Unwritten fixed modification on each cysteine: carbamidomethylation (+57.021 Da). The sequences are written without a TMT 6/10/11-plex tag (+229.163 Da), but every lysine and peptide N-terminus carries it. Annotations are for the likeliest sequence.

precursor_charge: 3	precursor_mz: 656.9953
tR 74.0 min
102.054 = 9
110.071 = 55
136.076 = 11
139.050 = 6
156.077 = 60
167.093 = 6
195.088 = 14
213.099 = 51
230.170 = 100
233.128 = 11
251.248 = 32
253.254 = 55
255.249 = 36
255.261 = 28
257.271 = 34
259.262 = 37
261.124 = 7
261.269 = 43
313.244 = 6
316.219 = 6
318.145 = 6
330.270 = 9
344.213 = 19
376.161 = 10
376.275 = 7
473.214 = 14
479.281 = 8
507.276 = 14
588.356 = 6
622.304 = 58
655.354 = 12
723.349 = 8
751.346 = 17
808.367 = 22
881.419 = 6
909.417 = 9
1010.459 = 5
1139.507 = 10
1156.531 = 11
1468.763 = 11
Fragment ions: 230.170 cleaved tag; 156.077 y1; 622.304 b3; 110.071 immonium H; 213.099 y2; 808.367 b5; 344.213 b1; 751.346 b4; 507.276 b2; 473.214 y4; 195.088 y2-H2O; 136.076 immonium Y; 233.128 internal PY-CO; 1139.507 b8; 376.161 y3; 909.417 b6; 102.054 immonium E; 479.281 a2; 723.349 a4; 261.124 internal PY; 318.145 internal PYG; 588.356 internal TEK; 316.219 a1; 881.419 a6; 1010.459 b7
Leading candidate: NYDEGTTEKPYGH - 99%
PTMs: only the fixed ones; Molecular formula: C81[13C]8H131N19[15N]2O29; Monoisotopic mass: 1967.9631 Da; Precursor mass error: +0.5 ppm; Explained intensity: 62%; Bond coverage: 12 of 12; Protein: 60S ribosomal protein L27 (MGAL_10B017705, A0A8B6CM15); Position in protein: 28-40; Observed mass: 1967.964 Da; Residues the ladder does not order: none

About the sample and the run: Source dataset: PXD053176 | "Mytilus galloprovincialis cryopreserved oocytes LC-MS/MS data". This one is from Mytilus galloprovincialis. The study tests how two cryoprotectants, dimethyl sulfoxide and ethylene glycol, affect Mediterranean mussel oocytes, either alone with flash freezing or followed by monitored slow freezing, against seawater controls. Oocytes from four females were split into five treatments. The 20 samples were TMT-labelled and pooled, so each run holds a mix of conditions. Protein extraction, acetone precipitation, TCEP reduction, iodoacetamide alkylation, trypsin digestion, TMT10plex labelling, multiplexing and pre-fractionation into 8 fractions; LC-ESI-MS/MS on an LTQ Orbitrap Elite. The sample: material: oocytes; multiplexed conditions: seawater control, DMSO 1.5 M, ethylene glycol 1.5 M, each cryoprotectant with flash freezing or monitored slow freezing; fraction: 2. Enzyme: trypsin. Instrument of acquisition: LTQ Orbitrap Elite.